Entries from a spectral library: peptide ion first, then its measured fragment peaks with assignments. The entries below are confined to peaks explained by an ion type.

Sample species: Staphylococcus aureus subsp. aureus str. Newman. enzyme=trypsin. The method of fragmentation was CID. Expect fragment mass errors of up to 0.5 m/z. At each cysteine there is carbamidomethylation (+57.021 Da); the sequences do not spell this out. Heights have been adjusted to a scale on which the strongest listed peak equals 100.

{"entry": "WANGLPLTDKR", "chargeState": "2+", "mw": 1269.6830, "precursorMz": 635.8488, "moz": [303.22, 507.38, 525.30, 542.48, 626.61, 711.45, 729.49, 752.58, 824.62, 842.67, 899.59, 951.57, 968.45, 1013.66], "ab": [15, 10, 15, 40, 55, 5, 100, 7, 11, 8, 10, 5, 21, 11], "label": ["y2", "y9++", "b5-NH3", "b5", "parent-H2O++", "y6-H2O", "y6", "b7", "y7-H2O", "y7", "y8", "b9-NH3", "b9", "y9"]}
P(correct): 99%

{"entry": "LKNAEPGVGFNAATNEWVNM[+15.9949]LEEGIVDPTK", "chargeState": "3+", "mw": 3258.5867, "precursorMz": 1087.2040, "moz": [345.27, 460.29, 556.33, 559.38, 729.57, 809.56, 858.50, 949.99, 987.66, 988.63, 1100.61, 1137.36, 1188.57, 1201.87, 1226.07, 1266.14, 1294.98, 1351.21, 1353.06, 1361.87, 1362.84, 1370.62, 1400.97, 1458.56, 1460.88, 1461.93, 1646.85, 1899.14], "ab": [16, 16, 22, 14, 22, 15, 20, 24, 22, 11, 19, 12, 31, 13, 12, 20, 15, 11, 100, 65, 36, 17, 36, 57, 15, 12, 16, 13], "label": ["y3", "y4", "b5", "y5", "y7", "b8", "y8", "b18++", "y9", "y9 isotope", "y10", "b21++", "y21-H2O++", "b22++", "y22++", "b23++", "b24++", "b25++", "y25++", "y12", "y12 isotope", "b14", "b26++", "b27++", "y13", "y13 isotope", "y14", "b18"]}
P(correct): 99%

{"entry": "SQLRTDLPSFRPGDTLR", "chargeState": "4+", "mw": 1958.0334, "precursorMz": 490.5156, "moz": [216.13, 382.67, 389.40, 398.91, 407.88, 481.72, 524.92, 564.32, 573.54, 576.16, 582.25, 630.09, 701.60, 702.64, 814.56], "ab": [4, 68, 3, 12, 20, 28, 12, 9, 100, 21, 51, 4, 7, 2, 17], "label": ["b2", "y10+++", "y3", "b7-H2O++ or y7-H2O++", "b7++ or y7++", "y8++", "y9++", "b10-H2O++ or y10-H2O++", "y10++ or b10++", "y15-H2O+++", "y15+++", "y11++", "b6", "b6 isotope", "y7 or b7"]}
P(correct): 99%